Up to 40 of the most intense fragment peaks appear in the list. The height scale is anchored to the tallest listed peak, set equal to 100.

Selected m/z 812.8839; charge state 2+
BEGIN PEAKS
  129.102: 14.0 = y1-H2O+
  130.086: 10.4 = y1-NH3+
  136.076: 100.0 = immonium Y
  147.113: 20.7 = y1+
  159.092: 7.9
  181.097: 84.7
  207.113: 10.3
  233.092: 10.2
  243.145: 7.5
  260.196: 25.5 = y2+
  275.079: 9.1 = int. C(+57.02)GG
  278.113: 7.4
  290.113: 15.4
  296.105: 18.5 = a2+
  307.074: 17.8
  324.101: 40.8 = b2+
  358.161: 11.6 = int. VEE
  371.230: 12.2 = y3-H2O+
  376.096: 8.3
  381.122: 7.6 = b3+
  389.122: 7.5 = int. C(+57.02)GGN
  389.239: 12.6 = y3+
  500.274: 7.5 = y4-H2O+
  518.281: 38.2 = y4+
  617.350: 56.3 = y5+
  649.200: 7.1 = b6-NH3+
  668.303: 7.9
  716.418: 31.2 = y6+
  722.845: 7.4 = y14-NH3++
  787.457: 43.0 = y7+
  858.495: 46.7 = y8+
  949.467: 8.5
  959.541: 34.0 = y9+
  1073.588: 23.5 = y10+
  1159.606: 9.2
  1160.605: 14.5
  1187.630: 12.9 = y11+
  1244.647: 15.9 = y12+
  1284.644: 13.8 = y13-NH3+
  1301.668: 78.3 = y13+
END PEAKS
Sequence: YC(+57.02)GGNNTAAVVEEIK
Estimated confidence: 99%
Close rivals: n/a
Elemental formula: C68H109N19O25S
Precursor error: -1.9 ppm
Intensity explained: 77%
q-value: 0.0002
From protein: 4-hydroxy-tetrahydrodipicolinate synthase (dapA, D8DWI3)
Residues: 80-94
Organism: Segatella baroniae
Precursor neutral mass: 1623.753 Da

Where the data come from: The biological source of the sample is Segatella baroniae B14. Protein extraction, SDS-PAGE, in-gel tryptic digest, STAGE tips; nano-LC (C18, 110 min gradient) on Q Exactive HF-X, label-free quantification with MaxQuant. Digestion: trypsin. The technique used to fragment the peptides was HCD.